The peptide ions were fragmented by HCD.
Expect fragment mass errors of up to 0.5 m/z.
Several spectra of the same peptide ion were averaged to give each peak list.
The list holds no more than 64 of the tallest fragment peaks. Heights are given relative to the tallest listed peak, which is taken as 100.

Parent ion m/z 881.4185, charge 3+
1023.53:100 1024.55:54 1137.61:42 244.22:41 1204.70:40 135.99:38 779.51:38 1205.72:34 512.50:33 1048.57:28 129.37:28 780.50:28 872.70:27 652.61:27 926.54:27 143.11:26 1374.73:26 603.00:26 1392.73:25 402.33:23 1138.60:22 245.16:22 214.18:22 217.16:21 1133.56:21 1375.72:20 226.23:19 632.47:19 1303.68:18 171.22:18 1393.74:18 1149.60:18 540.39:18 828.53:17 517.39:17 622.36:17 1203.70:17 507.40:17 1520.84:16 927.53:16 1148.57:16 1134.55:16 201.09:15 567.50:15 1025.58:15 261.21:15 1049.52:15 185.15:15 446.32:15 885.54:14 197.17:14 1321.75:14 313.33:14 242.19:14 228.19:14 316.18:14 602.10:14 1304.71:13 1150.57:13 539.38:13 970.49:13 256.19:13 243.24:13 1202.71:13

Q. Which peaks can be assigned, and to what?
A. 135.99 = immonium Y | 143.11 = a2 | 171.22 = b2 | 226.23 = y2-H2O | 244.22 = y2 | 402.33 = y4 | 512.50 = y9^2 | 517.39 = y5 | 632.47 = y6 | 652.61 = b12-H2O^2 or y12-H2O^2 | 779.51 = y7 | 828.53 = b7 | 885.54 = b8 | 926.54 = y8 | 927.53 = y8+i | 1023.53 = y9 | 1024.55 = y9+i | 1048.57 = b9 | 1049.52 = b9+i | 1137.61 = y10 | 1138.60 = y10+i | 1149.60 = b10 | 1150.57 = b10+i | 1202.71 = b11-H2O | 1303.68 = b12-H2O or y12-H2O | 1321.75 = y12 or b12 | 1374.73 = b13-H2O | 1375.72 = b13-H2O+i | 1392.73 = b13 | 1393.74 = b13+i

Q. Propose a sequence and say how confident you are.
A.
#1 AVYDEIHGYTATAINPFFDDSAPK [99%]

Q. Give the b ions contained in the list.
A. b2, b7, b8, b9, b10 and b13.

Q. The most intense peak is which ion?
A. For m/z 1023.53, the assignment is y9: the last 9 residues (PFFDDSAPK), charge 1+.

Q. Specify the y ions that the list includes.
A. y2, y4, y5, y6, y7, y8, y9 and y10.